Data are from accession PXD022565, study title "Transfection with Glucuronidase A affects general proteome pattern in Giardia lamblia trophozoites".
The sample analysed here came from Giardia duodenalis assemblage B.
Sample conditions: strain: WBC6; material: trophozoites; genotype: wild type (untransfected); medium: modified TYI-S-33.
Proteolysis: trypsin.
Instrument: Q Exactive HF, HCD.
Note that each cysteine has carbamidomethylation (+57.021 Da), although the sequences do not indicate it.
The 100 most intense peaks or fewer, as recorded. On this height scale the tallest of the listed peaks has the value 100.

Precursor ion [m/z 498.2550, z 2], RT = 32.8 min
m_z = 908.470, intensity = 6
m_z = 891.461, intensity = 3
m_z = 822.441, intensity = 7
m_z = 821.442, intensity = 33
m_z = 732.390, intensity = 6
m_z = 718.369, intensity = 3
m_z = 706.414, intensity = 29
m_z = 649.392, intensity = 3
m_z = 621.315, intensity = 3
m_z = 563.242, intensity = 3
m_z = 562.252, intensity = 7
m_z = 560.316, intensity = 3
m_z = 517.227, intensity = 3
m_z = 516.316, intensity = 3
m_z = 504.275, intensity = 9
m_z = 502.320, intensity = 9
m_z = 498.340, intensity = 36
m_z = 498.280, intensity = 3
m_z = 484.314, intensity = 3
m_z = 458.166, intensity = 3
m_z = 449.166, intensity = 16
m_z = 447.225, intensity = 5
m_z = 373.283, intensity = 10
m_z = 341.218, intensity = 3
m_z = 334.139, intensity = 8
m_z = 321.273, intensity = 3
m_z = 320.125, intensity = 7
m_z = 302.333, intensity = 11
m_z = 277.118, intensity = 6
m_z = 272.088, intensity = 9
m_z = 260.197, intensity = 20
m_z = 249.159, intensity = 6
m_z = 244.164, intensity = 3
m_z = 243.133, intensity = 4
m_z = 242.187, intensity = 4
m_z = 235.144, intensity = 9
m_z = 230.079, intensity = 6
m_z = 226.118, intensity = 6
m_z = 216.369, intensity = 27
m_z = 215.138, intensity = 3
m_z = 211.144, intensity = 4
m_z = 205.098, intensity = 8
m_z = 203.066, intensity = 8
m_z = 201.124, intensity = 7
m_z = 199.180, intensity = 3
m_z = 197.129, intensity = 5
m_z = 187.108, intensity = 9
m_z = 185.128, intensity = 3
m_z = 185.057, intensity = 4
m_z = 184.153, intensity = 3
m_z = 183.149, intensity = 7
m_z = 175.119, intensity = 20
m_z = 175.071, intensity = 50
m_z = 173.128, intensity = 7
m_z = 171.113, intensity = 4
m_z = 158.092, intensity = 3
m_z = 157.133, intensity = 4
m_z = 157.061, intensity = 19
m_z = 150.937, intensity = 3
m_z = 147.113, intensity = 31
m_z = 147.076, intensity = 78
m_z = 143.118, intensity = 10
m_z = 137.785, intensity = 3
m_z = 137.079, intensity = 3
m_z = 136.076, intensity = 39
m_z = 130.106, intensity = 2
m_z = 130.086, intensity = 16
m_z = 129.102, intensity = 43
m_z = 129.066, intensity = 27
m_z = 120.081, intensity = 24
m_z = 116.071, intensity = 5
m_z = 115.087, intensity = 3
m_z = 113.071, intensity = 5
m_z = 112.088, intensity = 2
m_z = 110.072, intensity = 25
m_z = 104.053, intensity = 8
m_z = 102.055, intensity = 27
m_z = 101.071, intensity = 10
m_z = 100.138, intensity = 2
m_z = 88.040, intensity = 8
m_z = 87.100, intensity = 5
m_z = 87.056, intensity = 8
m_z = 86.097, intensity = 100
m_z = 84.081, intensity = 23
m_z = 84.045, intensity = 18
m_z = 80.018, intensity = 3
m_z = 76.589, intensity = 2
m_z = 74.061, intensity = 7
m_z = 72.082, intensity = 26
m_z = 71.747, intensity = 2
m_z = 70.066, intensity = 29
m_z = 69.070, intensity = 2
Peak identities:
mz,ion
86.097,L/I immonium
147.076,a2
175.071,b2
129.102,y1-18
821.442,y7
147.113,y1
706.414,y6
102.055,E immonium
120.081,F immonium
84.081,K-17 immonium
260.197,y2
157.061,b2-18
84.045,E-18 immonium
130.086,y1-17
449.166,internal DGFE
373.283,y3
272.088,b3-18
502.320,y4
334.139,internal GFE
203.066,internal SD
88.040,D immonium
205.098,internal GF
320.125,internal DGF
822.441,y7 isotope
908.470,y8
277.118,internal FE
447.225,internal GFEI
87.100,L/I immonium isotope
242.187,y2-18
243.133,internal EI
185.057,internal SD-18
484.314,y4-18
649.392,y5
215.138,internal EI-28
130.106,y1-18 isotope
Hits:
1. SSDGFEILK, 99%
Modified residues: none
Formula: C44H70N10O16
Calculated mass: 994.4971 Da
Precursor error: -1.7 ppm
Explained intensity: 59%
Protein match: Phosphatidylinositol transfer protein alpha isoform/ lipid-binding srpbcc domain protein (QR46_0768, A0A132NYS2)
Order taken from the database: none